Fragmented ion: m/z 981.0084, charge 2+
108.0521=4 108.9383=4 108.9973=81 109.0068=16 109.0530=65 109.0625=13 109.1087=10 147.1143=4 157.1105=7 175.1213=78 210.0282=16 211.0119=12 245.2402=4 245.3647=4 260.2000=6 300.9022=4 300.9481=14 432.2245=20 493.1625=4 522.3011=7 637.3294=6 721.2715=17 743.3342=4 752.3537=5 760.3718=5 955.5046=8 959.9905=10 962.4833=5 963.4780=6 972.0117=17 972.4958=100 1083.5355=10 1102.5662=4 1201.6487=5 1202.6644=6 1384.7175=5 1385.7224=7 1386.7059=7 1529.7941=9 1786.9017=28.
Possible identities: {"REQVNQSIFVAQEAADR": "very likely, 90%"}
Precursor error: +13.2 ppm
Explained intensity: 45%
Bonds covered: 5 of 16
Order taken from the database: R1-I8, A11-E13, A14-D16
Marked peaks: 157.1105 y1-H2O; 175.1213 y1; 432.2245 y4; 743.3342 y7-NH3; 760.3718 y7; 955.5046 b8; 972.0117 p-H2O^2; 972.4958 p-NH3^2; 1102.5662 b9; 1201.6487 b10; 1529.7941 b13; 1786.9017 b16

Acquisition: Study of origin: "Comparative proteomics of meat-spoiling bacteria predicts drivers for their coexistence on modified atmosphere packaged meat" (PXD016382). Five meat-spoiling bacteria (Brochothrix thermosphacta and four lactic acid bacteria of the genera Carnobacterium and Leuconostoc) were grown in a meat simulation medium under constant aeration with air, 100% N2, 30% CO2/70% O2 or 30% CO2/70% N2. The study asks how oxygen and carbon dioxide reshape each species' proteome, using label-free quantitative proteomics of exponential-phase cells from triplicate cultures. Recorded for this sample: material: bacterial cells; medium: meat simulation medium; time: exponential growth phase. Protease: trypsin. Instrument = Q Exactive HF-X; fragmentation = HCD.